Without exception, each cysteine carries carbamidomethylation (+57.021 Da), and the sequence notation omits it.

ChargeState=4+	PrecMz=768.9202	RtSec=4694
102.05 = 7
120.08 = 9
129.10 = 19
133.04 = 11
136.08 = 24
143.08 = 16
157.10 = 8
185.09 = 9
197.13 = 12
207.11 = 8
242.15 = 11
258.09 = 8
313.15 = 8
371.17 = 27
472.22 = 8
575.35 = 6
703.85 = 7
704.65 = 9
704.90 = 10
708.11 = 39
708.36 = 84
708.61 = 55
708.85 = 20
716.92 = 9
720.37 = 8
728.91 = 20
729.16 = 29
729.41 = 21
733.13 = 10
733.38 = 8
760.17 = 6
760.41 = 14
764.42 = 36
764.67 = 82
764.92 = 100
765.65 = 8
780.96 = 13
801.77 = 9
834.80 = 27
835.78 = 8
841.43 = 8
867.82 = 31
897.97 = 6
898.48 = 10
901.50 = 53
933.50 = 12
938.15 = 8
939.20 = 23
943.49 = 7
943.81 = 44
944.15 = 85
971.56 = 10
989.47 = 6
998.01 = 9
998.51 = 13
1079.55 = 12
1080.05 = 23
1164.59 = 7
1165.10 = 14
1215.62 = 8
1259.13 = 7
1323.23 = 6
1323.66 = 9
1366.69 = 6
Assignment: CPLTVVQSRNELDKGIGTIISSPYRIR (prob. 90%)
Modifications: only the fixed ones; Chemical formula: C133H226N40O41S; Monoisotopic mass: 3071.6550 Da; Mass error: -1.1 ppm; Bonds covered: 8 of 26; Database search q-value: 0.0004; Residues the ladder does not order: Q7-D13, G15-R27
Ion assignments: 102.05 Imm-E | 133.04 a1 | 136.08 Imm-Y | 258.09 b2 | 371.17 b3 | 472.22 b4 | 704.65 y25(4+) | 704.90 y25(4+)+i | 716.92 y13(2+) | 728.91 y26(4+) | 729.16 y26(4+)+i | 729.41 y26(4+)+2i | 764.42 p-H2O(4+) | 764.67 p-NH3(4+) | 764.92 p-NH3(4+)+i | 780.96 y14(2+) | 801.77 y21(3+) | 834.80 y22(3+) | 867.82 y23(3+) | 901.50 y24(3+) | 939.20 y25(3+) | 971.56 y26(3+)

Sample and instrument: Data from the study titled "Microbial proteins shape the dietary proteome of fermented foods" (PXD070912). Sample conditions: material: tempeh; extract: SDS lysate, S-Trap tryptic peptides. The proteins underwent trypsin digestion. Instrument: Orbitrap Exploris 480, HCD.